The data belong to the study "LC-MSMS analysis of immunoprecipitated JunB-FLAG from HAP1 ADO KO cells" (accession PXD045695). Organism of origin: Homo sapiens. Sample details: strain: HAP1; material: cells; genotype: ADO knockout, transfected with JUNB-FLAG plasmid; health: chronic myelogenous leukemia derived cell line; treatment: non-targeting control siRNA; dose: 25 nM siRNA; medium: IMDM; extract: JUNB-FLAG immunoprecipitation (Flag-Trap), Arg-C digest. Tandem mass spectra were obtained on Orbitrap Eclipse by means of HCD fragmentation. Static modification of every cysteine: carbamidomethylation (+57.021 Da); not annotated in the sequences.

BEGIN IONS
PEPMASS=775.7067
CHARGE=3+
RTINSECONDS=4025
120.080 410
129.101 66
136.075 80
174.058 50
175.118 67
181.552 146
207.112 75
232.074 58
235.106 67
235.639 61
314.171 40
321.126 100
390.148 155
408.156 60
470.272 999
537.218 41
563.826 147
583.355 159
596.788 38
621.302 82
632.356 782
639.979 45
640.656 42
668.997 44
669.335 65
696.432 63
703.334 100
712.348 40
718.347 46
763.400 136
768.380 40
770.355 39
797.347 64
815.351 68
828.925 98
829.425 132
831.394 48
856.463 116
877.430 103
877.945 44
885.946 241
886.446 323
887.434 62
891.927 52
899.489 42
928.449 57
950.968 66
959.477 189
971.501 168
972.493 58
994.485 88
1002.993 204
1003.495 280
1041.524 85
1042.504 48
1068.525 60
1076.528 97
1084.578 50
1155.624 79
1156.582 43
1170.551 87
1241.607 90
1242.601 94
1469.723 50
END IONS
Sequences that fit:
1. [Acetyl]-MFSFNMFDHPIPRVFQNR, firm, 99%
PTMs: acetylation on the N-terminus; Chemical formula: C107H153N29O26S2; Precursor error: -0.0 ppm; Bond coverage: 9 of 17; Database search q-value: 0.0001; Protein match: Ubiquitin recognition factor in ER-associated degradation protein 1 (UFD1, Q92890); Residues: 1-18; Taxon: Homo sapiens; Observed mass: 2324.098 Da; Residues whose order the peaks leave open: F7-D8, P10-N17
Peak annotations: 120.080 is imm F, 174.058 is b1, 175.118 is y1, 207.112 is int(FS-CO), 235.106 is int(FS), 321.126 is b2, 390.148 is b3-H2O, 408.156 is b3, 537.218 is b4-H2O, 563.826 is y9²⁺, 632.356 is y10²⁺, 668.997 is y16³⁺, 669.335 is y16³⁺ isotope, 763.400 is y12²⁺, 828.925 is y13²⁺, 829.425 is y13²⁺ isotope, 877.430 is y14-NH3²⁺, 885.946 is y14²⁺, 886.446 is y14²⁺ isotope, 899.489 is y7-NH3, 950.968 is y15-NH3²⁺, 959.477 is y15²⁺, 994.485 is y16-NH3²⁺, 1002.993 is y16²⁺, 1003.495 is y16²⁺ isotope, 1076.528 is y17²⁺